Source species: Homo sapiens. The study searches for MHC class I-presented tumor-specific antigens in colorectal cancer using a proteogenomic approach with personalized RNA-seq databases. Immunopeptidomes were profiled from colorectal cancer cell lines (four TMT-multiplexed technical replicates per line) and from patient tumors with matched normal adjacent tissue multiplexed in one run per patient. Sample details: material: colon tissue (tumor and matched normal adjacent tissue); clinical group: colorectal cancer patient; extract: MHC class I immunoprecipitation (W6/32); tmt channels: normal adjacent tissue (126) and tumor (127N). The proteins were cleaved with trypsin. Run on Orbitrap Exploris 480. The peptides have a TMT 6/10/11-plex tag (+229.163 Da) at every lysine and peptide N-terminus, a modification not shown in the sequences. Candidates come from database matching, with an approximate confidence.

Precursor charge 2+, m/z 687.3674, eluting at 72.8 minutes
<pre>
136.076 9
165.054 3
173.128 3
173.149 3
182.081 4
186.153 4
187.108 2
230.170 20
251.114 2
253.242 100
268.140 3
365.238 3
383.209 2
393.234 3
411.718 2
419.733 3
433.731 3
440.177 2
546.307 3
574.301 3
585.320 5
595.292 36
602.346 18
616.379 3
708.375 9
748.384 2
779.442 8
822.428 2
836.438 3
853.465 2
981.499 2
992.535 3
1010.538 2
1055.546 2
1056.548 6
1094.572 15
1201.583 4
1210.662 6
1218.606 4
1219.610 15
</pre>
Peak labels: 182.081 is y1; 779.442 is y6; 981.499 is y8; 393.234 is b1; 595.292 is b3; 708.375 is b4; 836.438 is b5; 992.535 is b6; 365.238 is a1; 136.076 is immonium Y; 230.170 is cleaved tag
Candidate sequences:
- YSDIQRSLY (0.99)
Calculated mass: 1372.7190 Da
Precursor error: +0.9 ppm
Backbone bonds with an ion: 6 of 8
From protein: Platelet-derived growth factor receptor alpha (PDGFRA, P16234)
Observed mass: 1372.720 Da
Peptide ends: one end was not made by the enzyme
Order taken from the database: S2-D3, S7-L8